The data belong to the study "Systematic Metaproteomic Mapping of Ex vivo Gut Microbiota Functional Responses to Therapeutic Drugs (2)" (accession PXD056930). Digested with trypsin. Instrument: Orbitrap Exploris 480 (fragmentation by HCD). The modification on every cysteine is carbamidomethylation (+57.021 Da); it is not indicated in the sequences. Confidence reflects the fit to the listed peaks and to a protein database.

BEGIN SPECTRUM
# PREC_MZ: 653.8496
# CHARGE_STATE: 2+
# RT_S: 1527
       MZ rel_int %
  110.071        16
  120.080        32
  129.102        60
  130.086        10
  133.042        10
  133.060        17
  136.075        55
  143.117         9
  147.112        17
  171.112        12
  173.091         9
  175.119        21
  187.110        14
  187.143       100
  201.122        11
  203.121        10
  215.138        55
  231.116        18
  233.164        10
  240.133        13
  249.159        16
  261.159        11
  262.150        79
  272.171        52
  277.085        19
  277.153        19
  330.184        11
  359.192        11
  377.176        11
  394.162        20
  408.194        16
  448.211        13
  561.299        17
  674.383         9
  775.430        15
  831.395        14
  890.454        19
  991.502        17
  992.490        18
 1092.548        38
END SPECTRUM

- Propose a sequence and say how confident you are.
  TLTTDTIIAN[+0.9840]SR - 99%

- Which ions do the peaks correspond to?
  y1 175.119
a2 187.143
b2 215.138
y2 262.150
y3 377.176
y4 448.211
y5 561.299
y6 674.383
y7 775.430
y8 890.454
y9 991.502
y10 1092.548